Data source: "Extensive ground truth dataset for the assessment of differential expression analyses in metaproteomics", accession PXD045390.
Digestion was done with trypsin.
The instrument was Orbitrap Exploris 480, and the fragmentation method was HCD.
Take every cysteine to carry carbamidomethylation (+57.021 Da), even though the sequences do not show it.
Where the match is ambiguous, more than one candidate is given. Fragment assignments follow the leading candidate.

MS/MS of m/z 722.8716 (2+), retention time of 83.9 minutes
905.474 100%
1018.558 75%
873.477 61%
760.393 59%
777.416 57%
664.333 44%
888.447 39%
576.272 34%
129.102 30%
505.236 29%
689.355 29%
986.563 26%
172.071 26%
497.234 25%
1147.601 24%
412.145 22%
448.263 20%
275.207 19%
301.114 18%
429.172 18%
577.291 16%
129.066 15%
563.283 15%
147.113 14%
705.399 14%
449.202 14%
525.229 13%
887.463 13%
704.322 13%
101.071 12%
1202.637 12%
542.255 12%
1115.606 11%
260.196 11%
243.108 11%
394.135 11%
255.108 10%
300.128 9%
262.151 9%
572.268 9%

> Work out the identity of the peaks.
y2 = 262.151; y5 = 505.236; y6 = 576.272; y7 = 689.355; y8 = 760.393; y9 = 873.477; y10 = 986.563; y11 = 1115.606; y12 = 1202.637; b2 = 172.071; b3 = 243.108; b6 = 572.268

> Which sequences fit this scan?
GNASEIIALAGGESR
Est. probability: 99%
Probably mixed in: GAGNEIQLTDGMLK (2+), giving b2 = 129.066; y1 = 147.113; y2 = 260.196; b4 = 300.128; b5 = 429.172; b6 = 542.255; y5 = 563.283; y6 = 664.333; y7 = 777.416; y8 = 905.474; y9 = 1018.558; y10 = 1147.601